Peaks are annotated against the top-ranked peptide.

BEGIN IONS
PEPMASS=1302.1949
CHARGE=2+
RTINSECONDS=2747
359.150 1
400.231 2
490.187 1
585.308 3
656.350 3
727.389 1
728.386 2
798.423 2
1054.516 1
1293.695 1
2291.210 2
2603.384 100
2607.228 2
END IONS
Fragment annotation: y4 at 400.23, y6 at 585.31, y7 at 656.35, y8 at 727.39, y9 at 798.42, y23 at 2291.21, b11 at 1054.52, parent-NH3(2+) at 1293.70, parent at 2603.38
Peptide: AGIAPSDVDEVILGQVLQAAAGQGPAR (90%)
Elemental formula: C112H187N33O38; Precursor error: +1.4 ppm; Species: Caulobacter vibrioides; Precursor neutral mass: 2602.375 Da

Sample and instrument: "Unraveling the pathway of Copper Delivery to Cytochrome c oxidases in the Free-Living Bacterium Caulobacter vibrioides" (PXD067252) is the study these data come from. The sample was taken from Caulobacter vibrioides NA1000. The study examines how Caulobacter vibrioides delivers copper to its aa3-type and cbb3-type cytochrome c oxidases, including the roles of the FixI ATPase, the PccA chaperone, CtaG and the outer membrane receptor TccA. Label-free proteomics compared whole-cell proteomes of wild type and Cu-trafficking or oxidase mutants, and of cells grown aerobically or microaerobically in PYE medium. Experimental condition: strain: NA1000; material: whole cells. Protease: trypsin. Instrument used: timsTOF Pro.